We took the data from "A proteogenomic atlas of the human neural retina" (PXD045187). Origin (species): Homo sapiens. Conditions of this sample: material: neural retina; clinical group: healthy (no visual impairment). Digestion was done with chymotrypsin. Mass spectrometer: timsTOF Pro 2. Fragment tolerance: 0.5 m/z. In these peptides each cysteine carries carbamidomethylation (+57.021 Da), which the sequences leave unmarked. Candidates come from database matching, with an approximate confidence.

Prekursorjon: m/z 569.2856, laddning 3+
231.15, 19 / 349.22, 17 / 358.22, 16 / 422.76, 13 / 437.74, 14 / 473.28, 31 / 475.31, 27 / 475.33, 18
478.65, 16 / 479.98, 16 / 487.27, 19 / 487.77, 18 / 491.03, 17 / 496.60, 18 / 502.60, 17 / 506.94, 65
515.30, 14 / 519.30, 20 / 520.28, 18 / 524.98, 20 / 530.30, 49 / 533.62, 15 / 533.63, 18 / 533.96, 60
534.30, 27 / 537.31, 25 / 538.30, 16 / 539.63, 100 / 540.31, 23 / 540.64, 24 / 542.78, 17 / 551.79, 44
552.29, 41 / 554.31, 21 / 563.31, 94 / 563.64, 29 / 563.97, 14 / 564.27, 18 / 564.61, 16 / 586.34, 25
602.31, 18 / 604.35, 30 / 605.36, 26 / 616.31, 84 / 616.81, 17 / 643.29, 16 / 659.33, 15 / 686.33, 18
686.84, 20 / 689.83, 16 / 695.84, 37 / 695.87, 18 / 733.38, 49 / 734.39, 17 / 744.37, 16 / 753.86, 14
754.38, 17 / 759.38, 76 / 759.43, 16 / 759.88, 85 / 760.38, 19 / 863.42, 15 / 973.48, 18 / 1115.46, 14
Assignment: SLKKEEEEEEASKVA
Match confidence: 0.99
PTMs: none
Molecular formula: C71H120N18O30
Theoretical neutral mass: 1704.8418 Da
Error: -4.0 ppm
Matched intensity: 39%
Cleavages seen: 7 of 14
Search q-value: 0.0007
Protein match: Alpha-internexin (INA, Q16352)
Residues the ladder does not order: S1-L2, K3-E5, A11-K13
Ion assignments:
231.15, 19 ? / 349.22, 17 ? / 358.22, 16 b6²⁺ or y7-H2O²⁺ / 422.76, 13 b7²⁺ or y8-H2O²⁺ / 437.74, 14 ? / 473.28, 31 ? / 475.31, 27 y5 / 475.33, 18 ?
478.65, 16 ? / 479.98, 16 ? / 487.27, 19 b8²⁺ or y9-H2O²⁺ / 487.77, 18 ? / 491.03, 17 ? / 496.60, 18 ? / 502.60, 17 ? / 506.94, 65 b13³⁺
515.30, 14 ? / 519.30, 20 ? / 520.28, 18 ? / 524.98, 20 ? / 530.30, 49 ? / 533.62, 15 ? / 533.63, 18 ? / 533.96, 60 ?
534.30, 27 ? / 537.31, 25 ? / 538.30, 16 ? / 539.63, 100 b14³⁺ / 540.31, 23 ? / 540.64, 24 ? / 542.78, 17 ? / 551.79, 44 b9²⁺
552.29, 41 ? / 554.31, 21 ? / 563.31, 94 p-H2O³⁺ / 563.64, 29 ? / 563.97, 14 ? / 564.27, 18 ? / 564.61, 16 ? / 586.34, 25 b5
602.31, 18 ? / 604.35, 30 y6 / 605.36, 26 ? / 616.31, 84 b10²⁺ / 616.81, 17 ? / 643.29, 16 ? / 659.33, 15 ? / 686.33, 18 ?
686.84, 20 ? / 689.83, 16 ? / 695.84, 37 ? / 695.87, 18 ? / 733.38, 49 y7 / 734.39, 17 y7 13C / 744.37, 16 ? / 753.86, 14 y13²⁺
754.38, 17 ? / 759.38, 76 b13²⁺ / 759.43, 16 ? / 759.88, 85 ? / 760.38, 19 ? / 863.42, 15 ? / 973.48, 18 b8 / 1115.46, 14 ?